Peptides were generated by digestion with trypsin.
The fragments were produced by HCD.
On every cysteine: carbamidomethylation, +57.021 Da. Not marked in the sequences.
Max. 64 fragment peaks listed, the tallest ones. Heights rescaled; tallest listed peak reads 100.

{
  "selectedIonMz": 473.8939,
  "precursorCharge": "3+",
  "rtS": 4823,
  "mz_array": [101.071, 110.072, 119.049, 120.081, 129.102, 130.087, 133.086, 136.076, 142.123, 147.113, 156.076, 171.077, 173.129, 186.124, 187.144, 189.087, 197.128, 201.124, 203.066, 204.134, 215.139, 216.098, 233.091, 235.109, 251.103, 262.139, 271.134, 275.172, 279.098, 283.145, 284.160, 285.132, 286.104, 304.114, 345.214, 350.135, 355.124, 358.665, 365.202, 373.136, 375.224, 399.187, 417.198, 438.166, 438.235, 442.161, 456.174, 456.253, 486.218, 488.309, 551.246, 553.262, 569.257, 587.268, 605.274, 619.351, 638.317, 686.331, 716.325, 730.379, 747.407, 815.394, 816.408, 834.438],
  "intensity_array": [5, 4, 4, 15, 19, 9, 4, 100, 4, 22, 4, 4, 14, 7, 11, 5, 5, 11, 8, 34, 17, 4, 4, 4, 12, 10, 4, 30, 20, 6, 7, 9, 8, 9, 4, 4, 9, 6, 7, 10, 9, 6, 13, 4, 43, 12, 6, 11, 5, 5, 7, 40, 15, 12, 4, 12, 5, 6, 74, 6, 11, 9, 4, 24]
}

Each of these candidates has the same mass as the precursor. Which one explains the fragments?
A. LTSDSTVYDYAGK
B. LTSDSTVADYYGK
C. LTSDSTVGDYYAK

A fits best.

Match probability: 99%
Interpreted peaks: y1-H2O 129.102; y1-NH3 130.087; imm. Y 136.076; y1 147.113; int TS-H2O 171.077; int TV-CO 173.129; y2-H2O 186.124; a2 187.144; int TS 189.087; b2-H2O 197.128; int TV 201.124; int SD 203.066; y2 204.134; b2 215.139; int YA 235.109; int YD-CO 251.103; y3 275.172; int YD 279.098; b3-H2O 284.160; int TSD-H2O 286.104; int TSD 304.114; int DYA 350.135; y6++ 358.665; b4-H2O 399.187; b4 417.198; y4 438.235; int YDY 442.161; b5-H2O 486.218; y10-NH3++ 551.246; y5 553.262; b6-H2O 587.268; b6 605.274; b7-H2O 686.331; y6 716.325; y7 815.394